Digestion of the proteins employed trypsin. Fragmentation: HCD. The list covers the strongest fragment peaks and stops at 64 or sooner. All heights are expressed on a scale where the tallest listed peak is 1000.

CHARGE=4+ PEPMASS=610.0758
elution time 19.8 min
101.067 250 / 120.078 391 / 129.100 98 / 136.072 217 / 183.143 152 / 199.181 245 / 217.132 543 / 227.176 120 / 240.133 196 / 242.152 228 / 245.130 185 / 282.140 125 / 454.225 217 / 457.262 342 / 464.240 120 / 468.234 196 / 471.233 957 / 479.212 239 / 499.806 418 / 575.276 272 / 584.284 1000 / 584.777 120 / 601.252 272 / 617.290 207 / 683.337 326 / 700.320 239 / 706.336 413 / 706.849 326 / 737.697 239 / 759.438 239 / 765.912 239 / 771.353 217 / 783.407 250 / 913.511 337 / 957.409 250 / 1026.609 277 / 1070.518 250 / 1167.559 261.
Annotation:
601.25  y(4)+
700.32  y(5)+
771.35  y(6)+
957.41  y(8)+
479.21  y(8)++
1070.52  y(9)+
1167.56  y(10)+
584.28  y(10)++
706.34  y(12)++
471.23  y(12)+++
737.70  y(19)+++
227.18  b(2)+
759.44  b(6)+
913.51  b(8)+
457.26  b(8)++
1026.61  b(9)+
575.28  y(10)-H2O++
199.18  a(2)+
217.13  internal FP-CO
242.15  internal LQ
245.13  internal FP
120.08  F immonium
First choice: LLQEKFPGIPFPLDAAVEC[Carbamidomethyl]HR (very high, 99%)
Precursor error: +4.8 ppm | Matched intensity: 68% | Backbone bonds with an ion: 10 of 20 | Order not shown by the fragments: Q3-F6, P7-G8, P10-F11, D14-A15, E18-R21